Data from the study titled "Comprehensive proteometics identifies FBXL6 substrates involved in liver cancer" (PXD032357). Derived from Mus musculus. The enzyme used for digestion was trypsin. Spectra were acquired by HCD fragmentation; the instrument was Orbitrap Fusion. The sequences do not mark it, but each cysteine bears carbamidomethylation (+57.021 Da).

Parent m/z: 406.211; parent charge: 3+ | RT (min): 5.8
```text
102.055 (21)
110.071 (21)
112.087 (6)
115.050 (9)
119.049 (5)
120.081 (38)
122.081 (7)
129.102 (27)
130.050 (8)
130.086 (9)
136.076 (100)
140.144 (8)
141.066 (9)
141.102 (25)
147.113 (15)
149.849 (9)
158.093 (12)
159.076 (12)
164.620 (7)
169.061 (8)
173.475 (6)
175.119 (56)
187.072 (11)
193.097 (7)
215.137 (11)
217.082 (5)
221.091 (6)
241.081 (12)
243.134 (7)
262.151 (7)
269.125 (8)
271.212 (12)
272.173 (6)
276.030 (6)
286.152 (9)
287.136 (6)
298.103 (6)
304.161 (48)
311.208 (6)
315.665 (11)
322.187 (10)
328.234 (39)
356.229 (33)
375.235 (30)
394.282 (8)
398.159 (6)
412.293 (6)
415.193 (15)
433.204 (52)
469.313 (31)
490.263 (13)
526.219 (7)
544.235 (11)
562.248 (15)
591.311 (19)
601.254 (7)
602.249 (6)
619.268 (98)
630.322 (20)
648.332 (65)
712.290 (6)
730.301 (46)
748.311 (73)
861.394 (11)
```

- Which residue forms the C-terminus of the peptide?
  Arginine [R].

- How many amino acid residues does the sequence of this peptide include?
  The peptide has 9 residues.

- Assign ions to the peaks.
  immonium E (102.055); immonium R-17 (112.087); y(1)-17 (158.093); int(EG-28) (159.076); int(EG-18) (169.061); y(1) (175.119); int(EG) (187.072); int(LE-28) (215.137); int(LE) (243.134); y(2)-18 (286.152); y(2)-17 (287.136); y(2) (304.161); a(2) (328.234); b(2) (356.229); y(3)-18 (415.193); y(3) (433.204); b(3) (469.313); y(4)-18 (544.235); y(4) (562.248); y(5)-18 (601.254); y(5) (619.268); y(6)-18 (730.301); y(6) (748.311); y(7) (861.394)

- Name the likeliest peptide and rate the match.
  K[GG]LLEGEEER (0.99)

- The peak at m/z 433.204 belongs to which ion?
  The annotation at m/z 433.204 is y(3), which stands for the last 3 residues (EER), charge 1+.

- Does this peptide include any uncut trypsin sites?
  No, none.

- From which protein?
  Prelamin-A/C (Lmna, P48678), residues 378 to 386 (not unique: other genes encoding it, 2).

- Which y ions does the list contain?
  y1, y2, y3, y4, y5, y6 and y7.